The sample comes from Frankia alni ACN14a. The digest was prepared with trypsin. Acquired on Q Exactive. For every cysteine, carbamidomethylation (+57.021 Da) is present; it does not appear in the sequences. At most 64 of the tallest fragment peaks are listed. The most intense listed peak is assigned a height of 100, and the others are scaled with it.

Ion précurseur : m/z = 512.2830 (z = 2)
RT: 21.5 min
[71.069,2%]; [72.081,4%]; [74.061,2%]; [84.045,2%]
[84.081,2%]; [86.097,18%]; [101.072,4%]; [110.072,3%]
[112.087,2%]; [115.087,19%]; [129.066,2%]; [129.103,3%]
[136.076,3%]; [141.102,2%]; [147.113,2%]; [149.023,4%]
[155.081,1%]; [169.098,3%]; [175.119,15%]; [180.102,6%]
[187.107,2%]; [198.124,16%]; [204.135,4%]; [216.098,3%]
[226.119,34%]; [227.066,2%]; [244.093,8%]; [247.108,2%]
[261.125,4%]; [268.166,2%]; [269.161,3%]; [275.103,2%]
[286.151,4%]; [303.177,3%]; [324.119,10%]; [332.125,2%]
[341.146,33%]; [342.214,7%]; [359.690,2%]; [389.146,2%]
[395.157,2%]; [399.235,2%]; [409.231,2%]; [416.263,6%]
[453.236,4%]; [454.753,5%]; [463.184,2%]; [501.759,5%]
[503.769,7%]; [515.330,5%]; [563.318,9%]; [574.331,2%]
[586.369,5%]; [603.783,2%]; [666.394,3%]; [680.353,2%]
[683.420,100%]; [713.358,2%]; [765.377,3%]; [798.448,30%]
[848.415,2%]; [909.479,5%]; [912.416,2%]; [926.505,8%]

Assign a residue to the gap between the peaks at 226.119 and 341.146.
The difference is 115.027, which corresponds to aspartate (D), residue mass 115.027.

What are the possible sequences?
PQDPAVIQR
Reliability: very high, 99%

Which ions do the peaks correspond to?
72.081 → immonium V
84.045 → immonium Q-NH3
86.097 → immonium L/I
101.072 → immonium Q
112.087 → immonium R-NH3
141.102 → internal-PA-CO
169.098 → internal-PA
175.119 → y1
198.124 → a2
216.098 → internal-QD-CO
226.119 → b2
244.093 → internal-QD
268.166 → internal-PAV
286.151 → y2-NH3
303.177 → y2
324.119 → b3-NH3
341.146 → b3
342.214 → y6++
399.235 → y3-NH3
416.263 → y3
454.753 → y8-H2O++
503.769 → precursor-NH3++
515.330 → y4
586.369 → y5
666.394 → y6-NH3
683.420 → y6
798.448 → y7
909.479 → y8-NH3
926.505 → y8
Likely co-fragmented peptide: IM[+15.9949]SDPYVGK, charge 2, m/z 513.25; its peaks: y1 147.113, y2 204.135, b2 261.125, b4 463.184, y5 563.318, y7 765.377, y8 912.416